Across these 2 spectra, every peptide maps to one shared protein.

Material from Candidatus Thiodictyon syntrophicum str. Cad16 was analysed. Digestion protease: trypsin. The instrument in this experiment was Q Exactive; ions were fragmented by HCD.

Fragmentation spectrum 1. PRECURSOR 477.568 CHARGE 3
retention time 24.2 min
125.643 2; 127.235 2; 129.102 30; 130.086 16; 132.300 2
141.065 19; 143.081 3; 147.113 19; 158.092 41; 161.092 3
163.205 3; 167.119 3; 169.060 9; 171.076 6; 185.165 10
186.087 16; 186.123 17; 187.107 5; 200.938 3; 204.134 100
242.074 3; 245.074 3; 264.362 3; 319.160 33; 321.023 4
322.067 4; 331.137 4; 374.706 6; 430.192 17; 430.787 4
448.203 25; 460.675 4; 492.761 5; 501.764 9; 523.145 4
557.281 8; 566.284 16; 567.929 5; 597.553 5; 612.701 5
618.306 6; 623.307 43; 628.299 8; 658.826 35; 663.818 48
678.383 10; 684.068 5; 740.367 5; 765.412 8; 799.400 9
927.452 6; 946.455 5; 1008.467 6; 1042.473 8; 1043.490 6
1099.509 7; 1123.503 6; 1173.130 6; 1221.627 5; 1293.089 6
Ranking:
* NANEIRDAVEDGK [99%]
Explained peaks:
125.643 2 ?; 127.235 2 ?; 129.102 30 y1-H2O; 130.086 16 y1-NH3; 132.300 2 ?
141.065 19 ?; 143.081 3 ?; 147.113 19 y1; 158.092 41 a2; 161.092 3 ?
163.205 3 ?; 167.119 3 ?; 169.060 9 b2-NH3; 171.076 6 ?; 185.165 10 ?
186.087 16 b2; 186.123 17 y2-H2O; 187.107 5 y2-NH3; 200.938 3 ?; 204.134 100 y2
242.074 3 ?; 245.074 3 int. ED; 264.362 3 ?; 319.160 33 y3; 321.023 4 ?
322.067 4 ?; 331.137 4 ?; 374.706 6 ?; 430.192 17 y4-H2O; 430.787 4 ?
448.203 25 y4; 460.675 4 ?; 492.761 5 y9-H2O^2; 501.764 9 y9^2; 523.145 4 ?
557.281 8 y10-H2O^2; 566.284 16 y10^2; 567.929 5 ?; 597.553 5 ?; 612.701 5 ?
618.306 6 y6; 623.307 43 y11^2; 628.299 8 ?; 658.826 35 y12^2; 663.818 48 ?
678.383 10 ?; 684.068 5 ?; 740.367 5 ?; 765.412 8 ?; 799.400 9 ?
927.452 6 ?; 946.455 5 ?; 1008.467 6 ?; 1042.473 8 ?; 1043.490 6 ?
1099.509 7 ?; 1123.503 6 ?; 1173.130 6 ?; 1221.627 5 ?; 1293.089 6 ?

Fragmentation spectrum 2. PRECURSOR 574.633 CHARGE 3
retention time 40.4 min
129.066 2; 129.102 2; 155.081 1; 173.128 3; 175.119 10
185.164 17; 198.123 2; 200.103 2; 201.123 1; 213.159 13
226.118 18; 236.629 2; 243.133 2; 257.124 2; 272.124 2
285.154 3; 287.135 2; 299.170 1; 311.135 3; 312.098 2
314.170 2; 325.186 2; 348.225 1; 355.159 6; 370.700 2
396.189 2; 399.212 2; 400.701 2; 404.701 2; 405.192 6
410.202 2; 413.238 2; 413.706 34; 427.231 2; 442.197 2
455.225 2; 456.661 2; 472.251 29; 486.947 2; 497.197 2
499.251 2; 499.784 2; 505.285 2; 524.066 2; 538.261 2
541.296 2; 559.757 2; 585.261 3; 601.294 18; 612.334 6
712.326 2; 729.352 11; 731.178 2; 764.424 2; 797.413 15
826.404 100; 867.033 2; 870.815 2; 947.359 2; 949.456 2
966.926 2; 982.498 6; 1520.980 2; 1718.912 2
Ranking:
* VLEAAGAQGVPQEPAER [99%]
Explained peaks:
129.066 2 int. AG; 129.102 2 ?; 155.081 1 ?; 173.128 3 ?; 175.119 10 y1
185.164 17 a2; 198.123 2 int. PQ-CO; 200.103 2 int. AQ; 201.123 1 ?; 213.159 13 b2
226.118 18 int. PQ; 236.629 2 y4^2; 243.133 2 int. LE; 257.124 2 int. GAQ; 272.124 2 int. EAA
285.154 3 int. QGV; 287.135 2 y2-NH3; 299.170 1 ?; 311.135 3 ?; 312.098 2 ?
314.170 2 int. LEA; 325.186 2 int. VPQ; 348.225 1 ?; 355.159 6 int. PQE; 370.700 2 ?
396.189 2 ?; 399.212 2 ?; 400.701 2 ?; 404.701 2 y7-H2O^2; 405.192 6 y7-NH3^2
410.202 2 ?; 413.238 2 b4; 413.706 34 y7^2; 427.231 2 ?; 442.197 2 ?
455.225 2 y4-NH3; 456.661 2 ?; 472.251 29 y4; 486.947 2 ?; 497.197 2 ?
499.251 2 ?; 499.784 2 ?; 505.285 2 ?; 524.066 2 ?; 538.261 2 ?
541.296 2 b6; 559.757 2 ?; 585.261 3 ?; 601.294 18 y5; 612.334 6 b7
712.326 2 y6-NH3; 729.352 11 y6; 731.178 2 ?; 764.424 2 ?; 797.413 15 b9
826.404 100 y7; 867.033 2 ?; 870.815 2 ?; 947.359 2 ?; 949.456 2 ?
966.926 2 ?; 982.498 6 y9; 1520.980 2 ?; 1718.912 2 ?

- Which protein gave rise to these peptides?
  Cell surface protein (THSYN_22190, A0A2K8UIC0).

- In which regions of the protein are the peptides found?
  VLEAAGAQGVPQEPAER (187-203), NANEIRDAVEDGK (360-372).

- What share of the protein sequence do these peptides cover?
  30 of 391 residues, which is 8%.